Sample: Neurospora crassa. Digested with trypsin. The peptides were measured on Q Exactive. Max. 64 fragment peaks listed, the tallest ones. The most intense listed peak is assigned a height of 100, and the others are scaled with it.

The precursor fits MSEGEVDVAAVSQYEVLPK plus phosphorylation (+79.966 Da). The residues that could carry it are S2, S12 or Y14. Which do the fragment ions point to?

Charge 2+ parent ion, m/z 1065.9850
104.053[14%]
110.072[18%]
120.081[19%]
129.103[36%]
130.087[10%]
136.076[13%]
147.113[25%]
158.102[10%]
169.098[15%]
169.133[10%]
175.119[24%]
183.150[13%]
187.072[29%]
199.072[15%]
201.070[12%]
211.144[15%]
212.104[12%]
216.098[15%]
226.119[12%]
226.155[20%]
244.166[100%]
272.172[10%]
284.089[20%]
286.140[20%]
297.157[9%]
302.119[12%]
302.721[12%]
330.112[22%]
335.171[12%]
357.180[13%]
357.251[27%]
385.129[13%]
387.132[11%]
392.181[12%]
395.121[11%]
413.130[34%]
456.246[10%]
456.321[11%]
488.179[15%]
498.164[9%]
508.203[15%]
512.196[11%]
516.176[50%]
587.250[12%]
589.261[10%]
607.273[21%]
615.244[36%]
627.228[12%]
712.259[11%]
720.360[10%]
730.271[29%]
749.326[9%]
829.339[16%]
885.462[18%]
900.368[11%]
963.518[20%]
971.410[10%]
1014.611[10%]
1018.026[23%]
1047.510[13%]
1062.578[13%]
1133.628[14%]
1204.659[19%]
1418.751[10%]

The ion evidence from y8 at 963.518, y10 at 1133.628 and y11 at 1204.659 matches a modified S2 and not a modification on S12. The modification must be on S2, not on Y14, to fit y8 at 963.518, y10 at 1133.628 and y11 at 1204.659. Answer: S2 (MS(+79.97)EGEVDVAAVSQYEVLPK).

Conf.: confident
Fragment matches: 244.17 y2, 516.18 b5-H3PO4, 129.10 y1-H2O, 615.24 b6-H3PO4, 187.07 int EG, 730.27 b7-H3PO4, 357.25 y3, 147.11 y1, 330.11 b3-H3PO4, 226.16 y2-H2O, 963.52 y8, 286.14 int GEV, 1204.66 y11, 829.34 b8-H3PO4, 216.10 int SQ, 211.14 int LP, 508.20 int SQYE, 104.05 imm. M, 1133.63 y10, 183.15 int LP-CO, 357.18 int DVAA, 136.08 imm. Y, 1062.58 y9, 392.18 int YEV, 201.07 b2-H3PO4, 456.32 y4, 387.13 b4-H3PO4, 900.37 b9-H3PO4, 971.41 b10-H3PO4, 1418.75 y13, 130.09 y1-NH3